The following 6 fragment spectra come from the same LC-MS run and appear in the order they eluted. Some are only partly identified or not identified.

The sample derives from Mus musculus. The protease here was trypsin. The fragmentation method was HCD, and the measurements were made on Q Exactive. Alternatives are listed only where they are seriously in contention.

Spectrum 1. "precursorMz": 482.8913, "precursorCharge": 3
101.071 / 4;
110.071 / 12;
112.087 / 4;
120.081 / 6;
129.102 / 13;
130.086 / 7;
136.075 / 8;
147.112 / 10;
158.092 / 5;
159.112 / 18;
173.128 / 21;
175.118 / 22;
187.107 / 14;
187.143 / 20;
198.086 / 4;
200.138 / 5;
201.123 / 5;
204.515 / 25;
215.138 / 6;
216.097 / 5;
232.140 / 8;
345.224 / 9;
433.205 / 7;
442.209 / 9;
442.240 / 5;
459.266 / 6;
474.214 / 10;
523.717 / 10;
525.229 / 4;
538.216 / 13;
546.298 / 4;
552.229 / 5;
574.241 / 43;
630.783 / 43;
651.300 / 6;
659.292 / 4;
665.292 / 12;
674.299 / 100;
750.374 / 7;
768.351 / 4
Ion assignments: 525.229 y4, 187.107 b2, 159.112 a2, 120.081 imm(F)
Hits:
  VSLTC(cam)M(ox)ITDFFP - 0.50

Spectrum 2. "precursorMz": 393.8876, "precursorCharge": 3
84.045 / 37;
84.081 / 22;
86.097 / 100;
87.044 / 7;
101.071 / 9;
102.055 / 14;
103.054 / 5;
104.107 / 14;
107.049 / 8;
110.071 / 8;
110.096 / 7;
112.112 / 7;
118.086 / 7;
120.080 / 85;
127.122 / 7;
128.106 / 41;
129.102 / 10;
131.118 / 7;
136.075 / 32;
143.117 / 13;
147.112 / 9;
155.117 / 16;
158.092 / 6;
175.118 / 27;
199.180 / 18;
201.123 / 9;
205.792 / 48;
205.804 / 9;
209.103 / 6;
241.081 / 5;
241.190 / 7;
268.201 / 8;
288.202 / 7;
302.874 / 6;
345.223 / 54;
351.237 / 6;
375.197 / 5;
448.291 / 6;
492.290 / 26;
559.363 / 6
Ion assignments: 175.118 y1, 288.202 y2, 345.223 y3, 492.290 y4, 375.197 y6^2, 155.117 b1, 268.201 b2, 158.092 y1-NH3, 127.122 a1, 84.045 imm(E-H2O), 84.081 imm(K-NH3), 86.097 imm(L/I), 101.071 imm(Q), 102.055 imm(E), 120.080 imm(F), 136.075 imm(Y)
Hits:
  (+26)-KLYQEFGIR - 0.70

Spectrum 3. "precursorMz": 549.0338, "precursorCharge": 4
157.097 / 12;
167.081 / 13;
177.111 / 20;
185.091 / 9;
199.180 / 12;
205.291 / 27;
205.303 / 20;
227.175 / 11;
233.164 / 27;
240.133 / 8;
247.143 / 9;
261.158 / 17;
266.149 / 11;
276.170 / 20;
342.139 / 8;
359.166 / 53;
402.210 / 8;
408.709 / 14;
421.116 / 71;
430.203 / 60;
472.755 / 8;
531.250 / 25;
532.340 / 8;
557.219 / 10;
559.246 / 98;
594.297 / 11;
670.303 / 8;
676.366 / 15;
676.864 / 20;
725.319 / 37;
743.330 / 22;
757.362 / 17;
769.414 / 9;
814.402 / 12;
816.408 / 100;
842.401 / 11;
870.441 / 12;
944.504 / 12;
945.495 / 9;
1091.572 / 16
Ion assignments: no ion series assigned
Hits: not identified

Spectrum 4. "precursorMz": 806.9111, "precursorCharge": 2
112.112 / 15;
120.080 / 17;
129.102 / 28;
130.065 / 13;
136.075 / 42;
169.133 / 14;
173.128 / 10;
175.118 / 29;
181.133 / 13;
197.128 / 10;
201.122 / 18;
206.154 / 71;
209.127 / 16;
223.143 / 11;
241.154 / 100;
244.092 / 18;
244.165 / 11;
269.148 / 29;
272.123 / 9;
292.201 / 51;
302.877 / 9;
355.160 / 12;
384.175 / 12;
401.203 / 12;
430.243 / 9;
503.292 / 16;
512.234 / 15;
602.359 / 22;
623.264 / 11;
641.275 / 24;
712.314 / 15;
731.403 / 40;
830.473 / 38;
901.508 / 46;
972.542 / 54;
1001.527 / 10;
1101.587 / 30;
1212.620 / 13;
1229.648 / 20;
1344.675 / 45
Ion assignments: 175.118 y1, 503.292 y4, 602.359 y5, 731.403 y6, 830.473 y7, 901.508 y8, 972.542 y9, 1101.587 y10, 1229.648 y11, 1344.675 y12, 269.148 b2, 384.175 b3, 512.234 b4, 641.275 b5, 712.314 b6, 1212.620 y11-NH3, 623.264 b5-H2O, 241.154 a2, 244.092 internal DQ, 272.123 internal EAA
Hits:
  (+26)-EIDQEAAVEVSQLR - 0.90
Modifications: an acetaldehyde adduct on the N-terminus
Share of listed intensity explained: 60%
Protein: Cytochrome b-c1 complex subunit Rieske, mitochondrial (Uqcrfs1, Q9CR68)
Protein positions: 183-196

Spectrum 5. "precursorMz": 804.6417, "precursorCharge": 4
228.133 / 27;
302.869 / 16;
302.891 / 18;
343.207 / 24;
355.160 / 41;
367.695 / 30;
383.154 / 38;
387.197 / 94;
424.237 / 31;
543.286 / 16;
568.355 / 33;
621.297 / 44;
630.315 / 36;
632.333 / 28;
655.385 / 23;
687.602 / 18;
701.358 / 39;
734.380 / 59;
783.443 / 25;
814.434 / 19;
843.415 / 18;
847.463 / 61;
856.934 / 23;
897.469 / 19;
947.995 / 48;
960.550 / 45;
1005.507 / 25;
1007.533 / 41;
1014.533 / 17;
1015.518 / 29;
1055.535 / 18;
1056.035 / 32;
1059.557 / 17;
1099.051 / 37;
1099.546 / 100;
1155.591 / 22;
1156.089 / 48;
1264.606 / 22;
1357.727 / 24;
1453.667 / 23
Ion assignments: 343.207 y3, 568.355 y5, 655.385 y6, 783.443 y7, 1059.557 y9, 1357.727 y12, 897.469 y16^2, 947.995 y17^2, 632.333 y17^3, 1005.507 y18^2, 1056.035 y19^2, 1099.546 y20^2, 1156.089 y21^2, 1264.606 y23^2, 843.415 y23^3, 228.133 b3
Hits:
  GIGFGQGAGC(cam)LSTDTGEHLGLQFQ(deam)QSPKPAR - 0.80
  GIGFGQGAGC(cam)LSTDTGEHLGLQFQQ(deam)SPKPAR - 0.05
Protein: Cysteine and glycine-rich protein 3 (Csrp3, P50462)
Protein positions: 70-100

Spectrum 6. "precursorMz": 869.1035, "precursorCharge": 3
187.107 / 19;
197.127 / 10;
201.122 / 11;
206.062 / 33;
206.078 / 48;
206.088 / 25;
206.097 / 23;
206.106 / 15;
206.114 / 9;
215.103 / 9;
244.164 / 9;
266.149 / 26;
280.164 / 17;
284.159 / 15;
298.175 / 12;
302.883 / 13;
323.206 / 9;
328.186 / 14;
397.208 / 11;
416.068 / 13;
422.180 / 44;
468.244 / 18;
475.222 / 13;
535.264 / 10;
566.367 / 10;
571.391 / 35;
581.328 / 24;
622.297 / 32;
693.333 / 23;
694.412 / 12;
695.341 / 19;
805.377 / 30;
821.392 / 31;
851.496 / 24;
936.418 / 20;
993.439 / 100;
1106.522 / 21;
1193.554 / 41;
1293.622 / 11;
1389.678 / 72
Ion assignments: 422.180 y3, 535.264 y4, 622.297 y5, 693.333 y6, 821.392 y7, 936.418 y8, 993.439 y9, 1106.522 y10, 1193.554 y11, 1389.678 y13, 695.341 y13^2, 215.103 b2, 328.186 b3, 475.222 b4, 805.377 b7, 187.107 a2, 197.127 internal PV, 201.122 internal LS, 266.149 internal PVS-H2O, 280.164 internal PLS-H2O, 284.159 internal PVS, 298.175 internal PLS
Hits:
  DVLM(ox)TQTPLSLPVSLGDQASISC(cam)R isolated at M+1 - 0.85
Modifications: oxidation on M4 and carbamidomethylation on C23
Share of listed intensity explained: 63%